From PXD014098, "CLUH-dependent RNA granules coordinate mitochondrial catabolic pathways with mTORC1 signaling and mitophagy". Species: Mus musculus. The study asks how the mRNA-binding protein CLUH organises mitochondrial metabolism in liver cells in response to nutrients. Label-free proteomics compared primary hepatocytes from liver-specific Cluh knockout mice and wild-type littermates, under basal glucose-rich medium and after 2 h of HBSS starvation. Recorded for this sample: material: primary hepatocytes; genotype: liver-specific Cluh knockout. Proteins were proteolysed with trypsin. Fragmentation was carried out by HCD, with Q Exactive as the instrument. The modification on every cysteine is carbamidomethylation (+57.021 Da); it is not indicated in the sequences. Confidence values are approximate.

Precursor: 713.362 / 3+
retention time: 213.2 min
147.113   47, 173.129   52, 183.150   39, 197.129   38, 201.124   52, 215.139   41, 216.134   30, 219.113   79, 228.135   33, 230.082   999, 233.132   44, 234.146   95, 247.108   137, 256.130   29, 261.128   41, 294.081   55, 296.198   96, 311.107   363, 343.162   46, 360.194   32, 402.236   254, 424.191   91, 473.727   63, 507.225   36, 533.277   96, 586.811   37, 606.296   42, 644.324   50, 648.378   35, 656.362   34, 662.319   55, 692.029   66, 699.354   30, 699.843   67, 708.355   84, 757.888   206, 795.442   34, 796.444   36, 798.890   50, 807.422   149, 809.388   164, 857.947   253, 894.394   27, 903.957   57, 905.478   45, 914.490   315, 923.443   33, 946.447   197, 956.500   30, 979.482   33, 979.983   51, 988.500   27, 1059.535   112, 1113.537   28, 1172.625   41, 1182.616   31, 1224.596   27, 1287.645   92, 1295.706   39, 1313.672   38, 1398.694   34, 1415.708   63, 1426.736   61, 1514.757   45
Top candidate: YM[+15.9949]LTVVQDILHFEMPASK [very high]
PTMs: oxidation on M2
Elemental formula: C97H152N22O28S2
Calculated mass: 2137.0588 Da
Matched intensity: 65%
Backbone bonds with an ion: 15 of 17
Protein match: Microsomal triglyceride transfer protein large subunit (Mttp, O08601)
Residues: 573-590
Protein's organism: Mus musculus
Neutral mass: 2137.064 Da
Labelled peaks:
- 147.11: y1+
- 173.13: internal-TV-CO
- 197.13: internal-LT-H2O
- 201.12: internal-TV
- 215.14: internal-LT
- 216.13: y2-H2O+
- 228.14: internal-VQ
- 233.13: internal-M[+15.9949]L-CO
- 234.15: y2+
- 247.11: b2-CH4SO+
- 256.13: internal-PAS
- 261.13: internal-M[+15.9949]L
- 311.11: b2+
- 343.16: internal-VQD
- 360.19: b3-CH4SO+
- 402.24: y4+
- 424.19: b3+
- 473.73: y8++
- 507.23: b4-H2O+
- 533.28: y5+
- 586.81: y10++
- 606.30: b5-H2O+
- 644.32: y11++
- 662.32: y6+
- 692.03: prec-CH4SO+++
- 699.35: y12-H2O++
- 699.84: y12-NH3++
- 708.36: y12++
- 757.89: y13++
- 807.42: y14++
- 809.39: y7+
- 857.95: y15++
- 905.48: y16-H2O++
- 914.49: y16++
- 946.45: y8+
- 1059.54: y9+
- 1172.63: y10+
- 1287.65: y11+
- 1415.71: y12+
- 1514.76: y13+